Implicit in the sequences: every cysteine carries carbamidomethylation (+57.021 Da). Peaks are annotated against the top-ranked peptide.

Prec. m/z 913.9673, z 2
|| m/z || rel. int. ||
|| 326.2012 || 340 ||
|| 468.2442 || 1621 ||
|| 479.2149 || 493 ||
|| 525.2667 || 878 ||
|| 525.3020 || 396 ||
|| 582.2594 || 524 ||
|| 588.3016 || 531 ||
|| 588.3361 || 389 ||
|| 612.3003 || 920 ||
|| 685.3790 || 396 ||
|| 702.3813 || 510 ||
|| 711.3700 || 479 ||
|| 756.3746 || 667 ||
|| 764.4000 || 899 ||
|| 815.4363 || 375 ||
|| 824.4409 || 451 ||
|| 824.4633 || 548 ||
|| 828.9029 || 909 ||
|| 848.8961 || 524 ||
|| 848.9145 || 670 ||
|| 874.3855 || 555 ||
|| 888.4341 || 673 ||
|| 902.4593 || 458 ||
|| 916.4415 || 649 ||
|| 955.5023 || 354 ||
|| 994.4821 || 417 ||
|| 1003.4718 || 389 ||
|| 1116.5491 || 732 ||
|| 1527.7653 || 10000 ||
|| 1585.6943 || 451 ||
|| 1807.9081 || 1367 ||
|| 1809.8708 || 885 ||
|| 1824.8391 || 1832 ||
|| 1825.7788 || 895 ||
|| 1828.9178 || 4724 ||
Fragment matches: 468.2442 [b5], 525.2667 [b6], 525.3020 [internal PAGSVL], 588.3361 [y5], 612.3003 [b7], 711.3700 [b8], 764.4000 [y15^2], 824.4409 [b9], 828.9029 [y16^2], 848.8961 [y17-NH3^2], 888.4341 [y8], 1003.4718 [y9], 1116.5491 [y10], 1527.7653 [y15]
Proposed peptide: LGEPAGSVLDGNEVDNLK
Confidence: 99%
Modified residues: none
Molecular formula: C77H127N21O30
Monoisotopic mass: 1825.9058 Da
Bonds covered: 9 of 17
Observed mass: 1825.920 Da
Order not shown by the fragments: L1-G2, P4-A5, G11-E13, V14-K18

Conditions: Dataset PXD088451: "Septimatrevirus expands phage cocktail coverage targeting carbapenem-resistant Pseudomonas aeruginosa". Septimatrevirus and Pbunavirus phages were isolated and characterized for host range against carbapenem-resistant Pseudomonas aeruginosa, cytotoxicity and cocktail stability. Proteomics was used to characterize a purified phage preparation (virion proteins); a single run is deposited. The proteins underwent trypsin digestion. The data come from timsTOF HT.